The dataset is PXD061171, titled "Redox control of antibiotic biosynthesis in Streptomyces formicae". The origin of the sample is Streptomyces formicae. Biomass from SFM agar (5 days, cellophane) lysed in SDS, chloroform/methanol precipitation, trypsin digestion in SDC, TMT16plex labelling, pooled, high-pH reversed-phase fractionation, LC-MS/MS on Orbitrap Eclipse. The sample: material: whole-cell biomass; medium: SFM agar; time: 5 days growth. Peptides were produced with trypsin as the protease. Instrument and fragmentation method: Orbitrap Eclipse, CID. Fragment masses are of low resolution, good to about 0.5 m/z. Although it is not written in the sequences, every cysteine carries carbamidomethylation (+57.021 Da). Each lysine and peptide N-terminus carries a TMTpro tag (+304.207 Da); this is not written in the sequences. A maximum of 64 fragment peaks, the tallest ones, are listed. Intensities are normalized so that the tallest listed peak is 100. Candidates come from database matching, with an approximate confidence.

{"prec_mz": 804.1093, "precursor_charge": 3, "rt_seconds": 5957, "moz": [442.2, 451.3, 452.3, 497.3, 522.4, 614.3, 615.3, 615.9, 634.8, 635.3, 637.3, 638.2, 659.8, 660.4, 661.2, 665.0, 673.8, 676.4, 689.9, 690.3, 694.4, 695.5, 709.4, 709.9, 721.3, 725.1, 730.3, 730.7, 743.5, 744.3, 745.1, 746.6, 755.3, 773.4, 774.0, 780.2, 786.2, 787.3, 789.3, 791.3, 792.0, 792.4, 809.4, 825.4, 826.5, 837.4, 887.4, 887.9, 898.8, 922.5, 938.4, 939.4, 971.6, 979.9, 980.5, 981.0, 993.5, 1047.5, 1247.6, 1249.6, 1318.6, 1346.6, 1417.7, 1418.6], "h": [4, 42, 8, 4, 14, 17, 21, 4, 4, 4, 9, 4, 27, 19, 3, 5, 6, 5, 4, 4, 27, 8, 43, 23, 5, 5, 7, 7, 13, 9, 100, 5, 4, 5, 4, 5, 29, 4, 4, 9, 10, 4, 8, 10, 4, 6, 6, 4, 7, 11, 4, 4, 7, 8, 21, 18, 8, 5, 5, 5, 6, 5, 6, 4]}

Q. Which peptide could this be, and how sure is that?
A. AGSAMDPLSLAVALDGDAK (near certain, 99%)

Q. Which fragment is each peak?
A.
b13(2+): 745.1
b12(2+): 709.4
y1: 451.3
y4: 694.4
b11(2+): 659.8
b18(2+): 980.5
b10-H2O(2+): 615.3
y2: 522.4
y6: 922.5
y3: 637.3
y4+i: 695.5
y5: 809.4
y1+i: 452.3
y7: 993.5
b18-H2O(2+): 971.6
b12: 1417.7
b11: 1318.6
b6: 837.4
b16(2+): 887.4
y4-H2O: 676.4
b8: 1047.5
b10: 1247.6
y7(2+): 497.3
y3+i: 638.2
b12+i: 1418.6

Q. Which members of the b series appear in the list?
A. b6, b8, b10, b11, b12, b13, b16 and b18.